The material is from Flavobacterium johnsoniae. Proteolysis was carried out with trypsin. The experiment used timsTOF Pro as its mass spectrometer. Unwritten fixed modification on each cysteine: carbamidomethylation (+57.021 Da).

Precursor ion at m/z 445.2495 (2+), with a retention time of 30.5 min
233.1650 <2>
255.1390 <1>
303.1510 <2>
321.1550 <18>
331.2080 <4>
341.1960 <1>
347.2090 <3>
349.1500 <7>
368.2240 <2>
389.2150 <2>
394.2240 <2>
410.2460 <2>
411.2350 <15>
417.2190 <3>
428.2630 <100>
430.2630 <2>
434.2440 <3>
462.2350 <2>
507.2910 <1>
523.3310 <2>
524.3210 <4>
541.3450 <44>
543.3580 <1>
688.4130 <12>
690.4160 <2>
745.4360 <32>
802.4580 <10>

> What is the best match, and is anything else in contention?
SGGFIPGVR
Match confidence: 99%

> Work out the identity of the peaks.
321.16 [a4], 331.21 [y3], 349.15 [b4], 411.24 [y4-NH3], 428.26 [y4], 462.24 [b5], 524.32 [y5-NH3], 541.35 [y5], 688.41 [y6], 745.44 [y7], 802.46 [y8]

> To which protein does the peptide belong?
Protein translocase subunit SecY (secY, A0A1M7D911), residues 350 to 358.